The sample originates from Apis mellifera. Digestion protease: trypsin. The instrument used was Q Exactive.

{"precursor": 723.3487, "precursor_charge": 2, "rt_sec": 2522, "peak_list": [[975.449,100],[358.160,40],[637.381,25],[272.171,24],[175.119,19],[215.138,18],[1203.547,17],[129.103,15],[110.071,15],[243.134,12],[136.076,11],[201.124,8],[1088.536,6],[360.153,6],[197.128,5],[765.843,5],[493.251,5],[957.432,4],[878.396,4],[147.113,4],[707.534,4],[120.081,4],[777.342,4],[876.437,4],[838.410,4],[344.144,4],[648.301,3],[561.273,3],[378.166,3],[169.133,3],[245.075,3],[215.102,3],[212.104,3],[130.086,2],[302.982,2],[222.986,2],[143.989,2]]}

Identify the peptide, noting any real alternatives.
IEDLPTESAWER 99%

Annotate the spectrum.
175.119 = y1, 561.273 = y4, 648.301 = y5, 777.342 = y6, 878.396 = y7, 975.449 = y8, 1088.536 = y9, 1203.547 = y10, 243.134 = b2, 358.160 = b3, 957.432 = y8-H2O, 215.138 = a2, 245.075 = ED internal

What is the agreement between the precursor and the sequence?
From the calculated m/z, 723.3490, an error of -0.4 ppm follows.

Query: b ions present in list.
b2 and b3.

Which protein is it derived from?
Zinc finger CCCH domain-containing protein 18 (409497, A0A7M7GU70), residues 482 to 493.